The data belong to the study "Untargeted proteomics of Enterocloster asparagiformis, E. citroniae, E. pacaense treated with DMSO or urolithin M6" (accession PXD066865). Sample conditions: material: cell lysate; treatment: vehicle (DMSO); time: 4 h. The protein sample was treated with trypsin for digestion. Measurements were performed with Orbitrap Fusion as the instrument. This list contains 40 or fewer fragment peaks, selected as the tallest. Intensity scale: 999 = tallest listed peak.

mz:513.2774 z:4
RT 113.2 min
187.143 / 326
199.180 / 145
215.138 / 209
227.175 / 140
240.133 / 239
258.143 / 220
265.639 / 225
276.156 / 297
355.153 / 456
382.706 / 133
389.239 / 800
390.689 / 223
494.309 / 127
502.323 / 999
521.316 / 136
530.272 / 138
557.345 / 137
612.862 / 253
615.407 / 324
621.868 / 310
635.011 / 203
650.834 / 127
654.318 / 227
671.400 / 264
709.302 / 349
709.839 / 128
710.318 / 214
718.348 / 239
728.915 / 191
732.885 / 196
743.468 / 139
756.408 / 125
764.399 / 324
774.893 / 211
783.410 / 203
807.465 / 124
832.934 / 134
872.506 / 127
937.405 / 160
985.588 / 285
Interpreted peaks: 276.156 -> y2; 389.239 -> y3; 502.323 -> y4; 615.407 -> y5; 743.468 -> y6; 872.506 -> y7; 985.588 -> y8; 557.345 -> y9++; 621.868 -> y10++; 671.400 -> y11++; 728.915 -> y12++; 635.011 -> y16+++; 709.302 -> b6; 355.153 -> b6++; 937.405 -> b8; 654.318 -> b11++; 718.348 -> b12++; 774.893 -> b13++; 258.143 -> y2-H2O; 612.862 -> y10-H2O++; 530.272 -> b5-CH4SO; 709.839 -> b12-NH3++; 199.180 -> internal II-CO; 227.175 -> internal II
Candidate: FKGNM(+15.99)DVEKLEQIILEK
Assignment confidence: 0.99
PTMs: oxidation on M5
Chemical formula: C91H152N22O29S
Error: -0.6 ppm
Share of listed intensity explained: 69%
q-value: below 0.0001
From protein: Tryptophanase (ABID13_005285, A0A3E2VBV3)
Position in protein: 156-172
Observed mass: 2049.080 Da